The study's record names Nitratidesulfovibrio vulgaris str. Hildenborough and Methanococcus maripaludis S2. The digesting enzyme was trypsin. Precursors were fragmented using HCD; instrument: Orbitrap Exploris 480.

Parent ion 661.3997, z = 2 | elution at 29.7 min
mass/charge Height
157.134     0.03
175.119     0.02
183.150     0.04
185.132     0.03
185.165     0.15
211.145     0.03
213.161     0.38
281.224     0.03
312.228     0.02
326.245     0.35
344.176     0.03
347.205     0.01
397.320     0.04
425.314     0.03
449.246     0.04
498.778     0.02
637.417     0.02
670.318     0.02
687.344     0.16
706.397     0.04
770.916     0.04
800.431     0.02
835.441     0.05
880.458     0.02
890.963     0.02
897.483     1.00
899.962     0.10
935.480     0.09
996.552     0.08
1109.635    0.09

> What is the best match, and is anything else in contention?
IVLVPIPNETAR (confidence 0.99)

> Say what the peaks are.
ion	m/z
y1	175.12
int PI-CO	183.15
a2	185.17
int PI	211.15
b2	213.16
int VLV	312.23
b3	326.25
y6²⁺	344.18
y3	347.21
a4	397.32
b4	425.31
y8²⁺	449.25
y9²⁺	498.78
y6-NH3	670.32
y6	687.34
y7	800.43
y8-NH3	880.46
y8	897.48
y9	996.55
y10	1109.64